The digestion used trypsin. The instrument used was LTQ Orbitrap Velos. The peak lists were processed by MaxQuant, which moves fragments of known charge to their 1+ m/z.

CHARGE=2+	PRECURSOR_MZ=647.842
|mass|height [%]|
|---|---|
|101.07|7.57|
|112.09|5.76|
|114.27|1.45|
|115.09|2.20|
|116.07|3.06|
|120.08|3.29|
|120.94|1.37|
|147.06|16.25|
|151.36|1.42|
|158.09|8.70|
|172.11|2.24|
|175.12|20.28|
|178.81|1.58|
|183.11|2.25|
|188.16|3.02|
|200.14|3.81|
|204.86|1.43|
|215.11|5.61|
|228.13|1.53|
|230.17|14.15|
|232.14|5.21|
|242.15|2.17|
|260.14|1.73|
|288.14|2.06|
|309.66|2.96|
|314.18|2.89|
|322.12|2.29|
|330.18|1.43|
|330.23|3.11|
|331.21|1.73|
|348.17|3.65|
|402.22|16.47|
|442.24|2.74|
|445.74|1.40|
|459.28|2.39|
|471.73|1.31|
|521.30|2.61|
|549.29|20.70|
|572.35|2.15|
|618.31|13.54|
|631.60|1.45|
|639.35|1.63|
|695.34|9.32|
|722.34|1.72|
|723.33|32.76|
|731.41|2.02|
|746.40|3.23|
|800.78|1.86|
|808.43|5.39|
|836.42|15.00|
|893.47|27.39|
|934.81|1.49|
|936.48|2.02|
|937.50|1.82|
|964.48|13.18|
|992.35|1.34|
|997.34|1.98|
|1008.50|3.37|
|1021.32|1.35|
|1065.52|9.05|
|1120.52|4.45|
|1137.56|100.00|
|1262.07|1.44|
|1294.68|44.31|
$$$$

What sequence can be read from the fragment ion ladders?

For precursor m/z 647.842 and charge 2+: neutral mass 1293.669 Da.

y series (read from the C-terminus; start 19.018, water plus a proton):
y1 175.12: +156.10 = R
y2 232.14: +57.02 = G
y3 331.21: +99.07 = V
y4 459.28: +128.07 = Q
y5 572.35: +113.07 = L/I
y6 746.40: +174.05 = C(+71.04)
y7 893.47: +147.07 = F
y8 1008.50: +115.03 = D
Beyond the last y ion, up to the whole peptide (MH+): 286.18 = G with the terminal +229.16

Stepping through the b ions from the N-terminus, beginning from a proton (1.007):
b2 402.22: +401.21 = tentatively D + G, after taking off the terminal +229.16, order unknown
b3 549.29: +147.07 = F
b4 723.33: +174.04 = C(+71.04)
b5 836.42: +113.09 = L/I
b6 964.48: +128.06 = Q
Difference between MH+ less water and the last b ion: 312.19 = perhaps R + R

[+229.1629]-GDFC[+71.0371]IQVGR is the matched peptide, and its calculated mass is 1293.670 Da. The steps do not tell L from I, so the letters chosen there are not shown by the ladders.

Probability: 99%
Identified fragments: 101.07 [imm. Q], 112.09 [imm. R-NH3], 120.08 [imm. F], 158.09 [y1-NH3+], 175.12 [y1+], 215.11 [y2-NH3+], 230.17 [tag ion], 232.14 [y2+], 314.18 [y3-NH3+], 331.21 [y3+], 402.22 [b2+], 442.24 [y4-NH3+], 459.28 [y4+], 521.30 [a3+], 549.29 [b3+], 572.35 [y5+], 695.34 [a4+], 723.33 [b4+], 746.40 [y6+], 808.43 [a5+], 836.42 [b5+], 893.47 [y7+], 964.48 [b6+], 1008.50 [y8+], 1294.68 [p+]